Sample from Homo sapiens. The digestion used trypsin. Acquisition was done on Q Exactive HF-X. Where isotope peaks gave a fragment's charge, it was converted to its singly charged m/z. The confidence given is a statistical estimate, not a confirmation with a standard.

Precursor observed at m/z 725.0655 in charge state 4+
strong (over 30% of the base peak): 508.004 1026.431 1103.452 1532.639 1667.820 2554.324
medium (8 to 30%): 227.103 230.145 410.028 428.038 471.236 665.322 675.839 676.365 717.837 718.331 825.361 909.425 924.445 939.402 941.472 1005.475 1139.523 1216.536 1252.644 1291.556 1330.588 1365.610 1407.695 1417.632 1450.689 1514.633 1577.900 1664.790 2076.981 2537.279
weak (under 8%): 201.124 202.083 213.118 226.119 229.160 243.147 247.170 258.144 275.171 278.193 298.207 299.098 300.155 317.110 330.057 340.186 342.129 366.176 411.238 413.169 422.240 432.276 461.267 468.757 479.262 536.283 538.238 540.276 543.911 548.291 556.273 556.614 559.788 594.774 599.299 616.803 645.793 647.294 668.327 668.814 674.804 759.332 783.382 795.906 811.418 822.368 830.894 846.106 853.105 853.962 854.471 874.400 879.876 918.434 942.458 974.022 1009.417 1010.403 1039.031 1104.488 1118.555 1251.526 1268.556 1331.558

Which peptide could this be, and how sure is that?
KNS[Phospho]VHEQEAINSDPELSNC[Carbamidomethyl]ENFQK
Estimated confidence: very high

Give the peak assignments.
275.171 = y2; 422.240 = y3; 536.283 = y4; 665.322 = y5; 825.361 = y6; 939.402 = y7; 1026.431 = y8; 1139.523 = y9; 1268.556 = y10; 1365.610 = y11; 243.147 = b2; 1103.452 = b9; 1216.536 = b10; 1330.588 = b11; 1417.632 = b12; 1532.639 = b13; 879.876 = b15^2+; 258.144 = y2-NH3; 1009.417 = y8-NH3; 1251.526 = y10-NH3; 674.804 = y11-NH3^2+; 226.119 = b2-NH3; 411.238 = b4-H3PO4; 548.291 = b5-H3PO4; 1005.475 = b9-H3PO4; 1118.555 = b10-H3PO4; 559.788 = b10-H3PO4^2+; 616.803 = b11-H3PO4^2+; 1514.633 = b13-H2O; 717.837 = b13-H3PO4^2+; 830.894 = b15-H3PO4^2+; 299.098 = int. NSD-H2O; 317.110 = int. NSD; 340.186 = int. PEL; 342.129 = int. DPE; 366.176 = int. VHE

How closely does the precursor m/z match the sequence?
That is an error of -0.2 ppm, since the calculated m/z is 725.0656.

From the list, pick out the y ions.
y2, y3, y4, y5, y6, y7, y8, y9, y10 and y11.